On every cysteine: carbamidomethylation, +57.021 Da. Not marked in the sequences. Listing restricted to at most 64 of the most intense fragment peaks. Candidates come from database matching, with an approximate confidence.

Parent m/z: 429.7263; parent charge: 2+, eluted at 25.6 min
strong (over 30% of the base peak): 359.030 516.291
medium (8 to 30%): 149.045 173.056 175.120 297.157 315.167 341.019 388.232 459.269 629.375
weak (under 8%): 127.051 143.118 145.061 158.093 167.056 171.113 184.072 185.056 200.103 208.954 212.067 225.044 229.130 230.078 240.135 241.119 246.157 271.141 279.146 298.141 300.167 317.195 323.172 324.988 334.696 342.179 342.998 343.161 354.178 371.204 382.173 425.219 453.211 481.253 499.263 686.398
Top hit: [Carbamyl]-EGLGAAAAR
Conf.: very high
PTMs: carbamylation on the N-terminus
Elemental formula: C34H59N13O13
Mass error: +2.9 ppm
Bonds covered: 8 of 8
Protein: Tetratricopeptide repeat protein 24 (TTC24, A2A3L6)
Residues: 357-365
Protein's organism: Homo sapiens
Observed mass: 857.438 Da
Ion assignments: 143.118 = internal GL-CO | 145.061 = a(1) | 158.093 = y(1)-NH3 | 171.113 = internal GL | 173.056 = b(1) | 175.120 = y(1) | 200.103 = internal GAA | 212.067 = b(2)-H2O | 229.130 = y(2)-NH3 | 230.078 = b(2) | 246.157 = y(2) | 271.141 = internal GAAA | 300.167 = y(3)-NH3 | 315.167 = a(3) | 317.195 = y(3) | 343.161 = b(3) | 371.204 = y(4)-NH3 | 382.173 = b(4)-H2O | 388.232 = y(4) | 453.211 = b(5)-H2O | 459.269 = y(5) | 499.263 = y(6)-NH3 | 516.291 = y(6) | 629.375 = y(7) | 686.398 = y(8)

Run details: Sample from Homo sapiens. Fragmentation: HCD.